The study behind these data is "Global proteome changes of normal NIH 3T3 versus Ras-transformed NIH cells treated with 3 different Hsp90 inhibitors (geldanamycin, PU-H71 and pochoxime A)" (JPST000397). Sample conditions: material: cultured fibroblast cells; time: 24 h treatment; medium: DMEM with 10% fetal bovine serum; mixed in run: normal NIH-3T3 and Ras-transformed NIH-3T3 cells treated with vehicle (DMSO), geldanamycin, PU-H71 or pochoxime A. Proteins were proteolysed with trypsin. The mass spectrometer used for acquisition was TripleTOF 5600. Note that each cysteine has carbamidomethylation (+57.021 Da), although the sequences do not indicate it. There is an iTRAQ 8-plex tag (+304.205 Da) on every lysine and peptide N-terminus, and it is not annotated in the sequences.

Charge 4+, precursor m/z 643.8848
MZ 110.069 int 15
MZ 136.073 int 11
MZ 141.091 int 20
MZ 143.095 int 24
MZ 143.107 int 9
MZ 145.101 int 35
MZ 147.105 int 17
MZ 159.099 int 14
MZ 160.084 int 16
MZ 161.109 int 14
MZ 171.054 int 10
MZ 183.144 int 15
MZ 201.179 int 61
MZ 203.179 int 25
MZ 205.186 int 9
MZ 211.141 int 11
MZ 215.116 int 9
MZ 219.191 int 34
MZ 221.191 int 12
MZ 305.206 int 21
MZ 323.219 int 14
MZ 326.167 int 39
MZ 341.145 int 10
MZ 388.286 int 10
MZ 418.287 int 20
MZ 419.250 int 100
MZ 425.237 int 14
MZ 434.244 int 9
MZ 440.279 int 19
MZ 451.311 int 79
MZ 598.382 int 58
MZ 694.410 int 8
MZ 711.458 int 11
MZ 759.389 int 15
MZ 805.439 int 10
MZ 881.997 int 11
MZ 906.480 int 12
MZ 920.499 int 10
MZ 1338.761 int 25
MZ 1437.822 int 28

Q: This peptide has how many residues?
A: Peptide length = 14 residues.

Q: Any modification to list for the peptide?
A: No reportable modification.

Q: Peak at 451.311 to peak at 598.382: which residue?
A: Gap: 147.071 | Match: phenylalanine (F) | Residue mass: 147.068

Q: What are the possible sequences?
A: NPENFKVPLDVIFK (0.99)

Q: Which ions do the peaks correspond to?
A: 419.250 is b1, 451.311 is y1, 598.382 is y2, 326.167 is internal PLD, 1437.822 is b7, 1338.761 is b6, 759.389 is b4, 425.237 is internal VPLD, 906.480 is b5, 711.458 is y3, 881.997 is b10(2+), 341.145 is internal PEN, 694.410 is internal NFK

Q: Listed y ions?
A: y1, y2 and y3.

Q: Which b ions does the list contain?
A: b1, b4, b5, b6, b7 and b10.